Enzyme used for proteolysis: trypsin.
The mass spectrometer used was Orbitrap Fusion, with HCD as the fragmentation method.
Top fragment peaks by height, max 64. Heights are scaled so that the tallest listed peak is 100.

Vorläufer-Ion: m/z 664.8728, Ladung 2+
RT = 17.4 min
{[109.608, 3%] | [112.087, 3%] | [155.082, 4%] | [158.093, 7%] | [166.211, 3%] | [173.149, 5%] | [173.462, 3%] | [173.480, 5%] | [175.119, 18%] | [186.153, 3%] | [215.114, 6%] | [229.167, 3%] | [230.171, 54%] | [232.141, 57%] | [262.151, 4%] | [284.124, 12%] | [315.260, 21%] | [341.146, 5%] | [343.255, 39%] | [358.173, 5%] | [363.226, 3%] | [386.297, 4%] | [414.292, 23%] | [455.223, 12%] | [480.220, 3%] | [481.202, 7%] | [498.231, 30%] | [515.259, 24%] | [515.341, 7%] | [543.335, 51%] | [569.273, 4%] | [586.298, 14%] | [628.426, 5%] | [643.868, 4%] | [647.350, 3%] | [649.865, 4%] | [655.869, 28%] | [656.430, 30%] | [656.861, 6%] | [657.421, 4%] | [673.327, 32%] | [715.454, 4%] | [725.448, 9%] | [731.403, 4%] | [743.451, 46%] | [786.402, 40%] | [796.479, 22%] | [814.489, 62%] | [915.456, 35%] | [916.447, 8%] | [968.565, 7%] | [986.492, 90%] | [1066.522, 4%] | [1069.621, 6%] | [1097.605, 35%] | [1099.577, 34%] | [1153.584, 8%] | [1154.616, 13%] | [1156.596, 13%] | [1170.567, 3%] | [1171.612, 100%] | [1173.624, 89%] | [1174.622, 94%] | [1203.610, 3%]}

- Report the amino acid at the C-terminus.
  Arginine, written R.

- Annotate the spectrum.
  175.119: y1, 232.141: y2, 515.259: y5, 586.298: y6, 673.327: y7, 915.456: y9, 986.492: y10, 343.255: b1, 414.292: b2, 543.335: b3, 743.451: b5, 814.489: b6, 968.565: b8, 1097.605: b9, 158.093: y1-NH3, 215.114: y2-NH3, 498.231: y5-NH3, 569.273: y6-NH3, 725.448: b5-H2O, 796.479: b6-H2O, 315.260: a1, 386.297: a2, 515.341: a3, 715.454: a5, 655.869: p-H2O++, 155.082: internal-PG, 284.124: internal-PGE, 341.146: internal-PGEG, 112.087: Imm-R-NH3, 230.171: intact tag

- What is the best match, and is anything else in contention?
  #1 (+229.16)-LAEISAPGEGR: 0.99

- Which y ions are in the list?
  y1, y2, y5, y6, y7, y9 and y10.